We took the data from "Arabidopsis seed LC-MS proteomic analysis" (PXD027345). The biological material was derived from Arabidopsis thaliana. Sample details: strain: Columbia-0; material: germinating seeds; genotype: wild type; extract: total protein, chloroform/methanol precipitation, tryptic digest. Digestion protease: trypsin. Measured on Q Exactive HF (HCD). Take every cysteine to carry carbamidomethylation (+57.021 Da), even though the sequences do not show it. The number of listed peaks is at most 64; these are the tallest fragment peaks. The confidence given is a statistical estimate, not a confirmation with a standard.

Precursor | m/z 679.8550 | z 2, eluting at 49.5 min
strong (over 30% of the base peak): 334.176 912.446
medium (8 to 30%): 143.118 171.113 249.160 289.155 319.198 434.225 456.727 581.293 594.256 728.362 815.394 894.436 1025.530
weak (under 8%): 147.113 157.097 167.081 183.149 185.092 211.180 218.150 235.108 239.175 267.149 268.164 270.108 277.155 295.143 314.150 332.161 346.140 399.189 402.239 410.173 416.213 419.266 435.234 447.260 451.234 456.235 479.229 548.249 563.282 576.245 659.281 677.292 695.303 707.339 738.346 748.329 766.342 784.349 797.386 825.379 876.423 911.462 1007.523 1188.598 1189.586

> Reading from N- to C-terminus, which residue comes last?
That is lysine (K).

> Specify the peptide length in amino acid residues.
12 residues long.

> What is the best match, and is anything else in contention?
GLYLPSFFN[+0.9840]TAK [secure, 99%]

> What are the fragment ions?
  143.12 a2
  147.11 y1
  157.10 internal PS-28
  167.08 internal PS-18
  171.11 b2
  185.09 internal PS
  218.15 y2
  235.11 internal SF
  249.16 internal LY-28
  267.15 internal FF-28
  277.16 internal LY
  295.14 internal FF
  314.15 internal PSF-18
  319.20 y3
  332.16 internal PSF
  334.18 b3
  410.17 internal FFN[+0.9840]
  416.21 y4-18
  419.27 a4
  434.23 y4
  447.26 b4
  456.73 y8^2
  479.23 internal PSFF
  563.28 y5-18
  581.29 y5
  594.26 internal PSFFN[+0.9840]
  695.30 internal PSFFN[+0.9840]T
  728.36 y6
  797.39 y7-18
  815.39 y7
  894.44 y8-18
  912.45 y8
  1007.52 y9-18
  1025.53 y9
  1188.60 y10

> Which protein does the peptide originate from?
12S seed storage protein CRA1 (CRA1, P15455), residues 83 to 94 (not unique: other genes encoding it, 5).